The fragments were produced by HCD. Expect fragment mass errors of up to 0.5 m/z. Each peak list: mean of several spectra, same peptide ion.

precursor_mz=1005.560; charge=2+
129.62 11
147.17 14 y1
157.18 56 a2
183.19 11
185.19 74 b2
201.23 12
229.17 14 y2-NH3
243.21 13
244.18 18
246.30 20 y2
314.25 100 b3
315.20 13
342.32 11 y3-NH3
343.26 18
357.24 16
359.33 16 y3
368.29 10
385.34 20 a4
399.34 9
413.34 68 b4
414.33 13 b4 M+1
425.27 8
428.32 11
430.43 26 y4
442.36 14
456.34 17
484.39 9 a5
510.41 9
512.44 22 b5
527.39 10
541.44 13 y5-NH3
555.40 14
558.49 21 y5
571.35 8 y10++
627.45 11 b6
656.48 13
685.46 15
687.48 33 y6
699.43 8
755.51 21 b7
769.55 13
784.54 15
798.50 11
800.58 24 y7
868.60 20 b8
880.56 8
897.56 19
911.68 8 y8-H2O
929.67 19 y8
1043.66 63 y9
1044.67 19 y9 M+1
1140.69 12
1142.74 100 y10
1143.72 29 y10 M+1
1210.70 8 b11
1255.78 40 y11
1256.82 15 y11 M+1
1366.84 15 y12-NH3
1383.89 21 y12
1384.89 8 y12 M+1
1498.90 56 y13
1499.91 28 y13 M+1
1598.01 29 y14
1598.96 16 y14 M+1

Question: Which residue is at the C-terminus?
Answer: Lysine, i.e. K.

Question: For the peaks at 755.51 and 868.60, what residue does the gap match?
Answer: A difference of 113.09 is observed; it matches leucine or isoleucine (L/I), residue mass 113.08.

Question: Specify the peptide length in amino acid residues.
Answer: 18 residues.

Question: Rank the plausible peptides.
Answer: ALEVVDQIVNEIEQAIVK
Probability correct: 99%
Runners-up: n/a

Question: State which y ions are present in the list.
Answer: y1, y2, y3, y4, y5, y6, y7, y8, y9, y10, y11, y12, y13 and y14.